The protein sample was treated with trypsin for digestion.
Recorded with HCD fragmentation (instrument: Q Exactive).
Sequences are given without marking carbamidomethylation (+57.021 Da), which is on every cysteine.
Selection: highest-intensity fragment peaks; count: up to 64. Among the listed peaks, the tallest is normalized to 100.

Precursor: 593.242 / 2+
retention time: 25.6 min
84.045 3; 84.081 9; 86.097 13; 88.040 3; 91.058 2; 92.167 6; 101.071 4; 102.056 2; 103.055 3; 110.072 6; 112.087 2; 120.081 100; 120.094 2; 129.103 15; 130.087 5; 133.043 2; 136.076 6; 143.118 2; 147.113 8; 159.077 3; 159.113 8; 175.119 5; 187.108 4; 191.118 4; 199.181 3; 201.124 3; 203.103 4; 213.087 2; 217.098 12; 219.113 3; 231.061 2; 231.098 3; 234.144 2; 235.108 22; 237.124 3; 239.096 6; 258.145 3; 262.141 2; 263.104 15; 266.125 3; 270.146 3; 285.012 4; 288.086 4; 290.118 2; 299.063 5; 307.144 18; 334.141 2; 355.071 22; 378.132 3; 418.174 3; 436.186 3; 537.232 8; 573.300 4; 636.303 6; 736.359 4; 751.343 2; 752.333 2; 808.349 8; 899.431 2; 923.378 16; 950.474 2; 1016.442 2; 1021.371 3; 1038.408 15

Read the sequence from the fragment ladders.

With a charge of 2+, the precursor at m/z 593.242 amounts to 1184.469 Da as a neutral molecule.

The y series is read from the C-terminus and starts from water plus a proton (19.018):
y1 147.113: +128.095 = K
y2 307.144: +160.031 = C(+57.02)
y3 436.186: +129.042 = E
y4 537.232: +101.046 = T
y5 636.303: +99.071 = V
y7 808.349: +172.046 = a gap consistent with D + G
y8 923.378: +115.029 = D
y9 1038.408: +115.030 = D
Last y -> MH+ (whole peptide): 147.07 = F

The b ions, taken from the N-terminus, build up from a proton (1.007):
b2 263.104: +262.097 = a gap consistent with D + F, or M + M
b3 378.132: +115.028 = D

Together the steps give FDD<gap 172.046>VTECK, with each open stretch written as its mass.

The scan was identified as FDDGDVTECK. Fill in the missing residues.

172.046 Da is GD, whose residues add up to 172.048.
Its calculated mass is 1184.466 Da, and the precursor gives 1184.469.

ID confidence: very strong
Peaks accounted for: immonium E-H2O (84.045); immonium K-NH3 (84.081); immonium D (88.040); immonium E (102.056); immonium F (120.081); y1-H2O+ (129.103); y1-NH3+ (130.087); immonium C(cam) (133.043); y1+ (147.113); int(VT) (201.124); int(TE-CO) (203.103); int(TE-H2O) (213.087); int(DD) (231.061); int(TE) (231.098); a2+ (235.108); b2+ (263.104); int(DDG) (288.086); y2-NH3+ (290.118); y2+ (307.144); b3+ (378.132); y3-H2O+ (418.174); y3+ (436.186); y4+ (537.232); y5+ (636.303); y7+ (808.349); y8+ (923.378); b9-H2O+ (1021.371); y9+ (1038.408)